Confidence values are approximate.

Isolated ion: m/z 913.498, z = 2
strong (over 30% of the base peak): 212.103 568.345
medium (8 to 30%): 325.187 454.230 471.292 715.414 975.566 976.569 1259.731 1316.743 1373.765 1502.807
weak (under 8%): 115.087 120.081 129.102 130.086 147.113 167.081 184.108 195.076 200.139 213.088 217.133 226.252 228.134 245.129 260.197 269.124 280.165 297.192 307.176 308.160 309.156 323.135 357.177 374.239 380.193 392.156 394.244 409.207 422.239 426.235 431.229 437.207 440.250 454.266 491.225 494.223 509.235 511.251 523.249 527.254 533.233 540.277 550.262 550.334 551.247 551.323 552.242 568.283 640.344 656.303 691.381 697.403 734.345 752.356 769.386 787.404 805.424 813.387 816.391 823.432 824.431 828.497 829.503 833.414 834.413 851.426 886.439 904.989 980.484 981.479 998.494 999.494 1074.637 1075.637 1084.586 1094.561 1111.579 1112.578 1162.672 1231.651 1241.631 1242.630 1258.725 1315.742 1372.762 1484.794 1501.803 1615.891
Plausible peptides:
- PNLEGGPSVFIFPPNIK (confidence 0.99)
PTMs: none | Elemental formula: C87H132N20O23 | Matched intensity: 68% | Bond coverage: 14 of 16 | Measured neutral mass: 1824.981 Da
Identified fragments: 120.081 = Imm-F, 129.102 = y1-H2O, 130.086 = y1-NH3, 147.113 = y1, 184.108 = a2, 195.076 = b2-NH3, 200.139 = int. NL-CO, 212.103 = b2, 217.133 = int. FP-CO, 228.134 = int. NL, 245.129 = int. FP, 260.197 = y2, 297.192 = a3, 307.176 = b3-H2O, 308.160 = b3-NH3, 309.156 = int. PPN, 325.187 = b3, 357.177 = int. NLE, 374.239 = y3, 422.239 = int. PPNI, 426.235 = a4, 431.229 = int. PSVF, 437.207 = b4-NH3, 454.230 = b4, 454.266 = y4-NH3, 471.292 = y4, 494.223 = b5-NH3, 511.251 = b5, 550.262 = b6-H2O, 551.247 = b6-NH3, 551.323 = y5-NH3, 568.345 = y5, 691.381 = int. PSVFIF, 715.414 = y6, 734.345 = b8-H2O, 752.356 = b8, 823.432 = a9, 828.497 = y7, 833.414 = b9-H2O, 851.426 = b9, 904.989 = prec-NH3^2, 975.566 = y8, 980.484 = b10-H2O, 998.494 = b10, 999.494 = b10 iso1, 1074.637 = y9, 1094.561 = b11-NH3, 1111.579 = b11, 1258.725 = y11, 1315.742 = y12, 1372.762 = y13, 1501.803 = y14

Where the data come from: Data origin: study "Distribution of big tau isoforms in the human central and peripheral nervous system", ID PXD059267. Derived from Homo sapiens. Protein digestion was performed with trypsin. Recorded with HCD fragmentation (instrument: Orbitrap Exploris 480).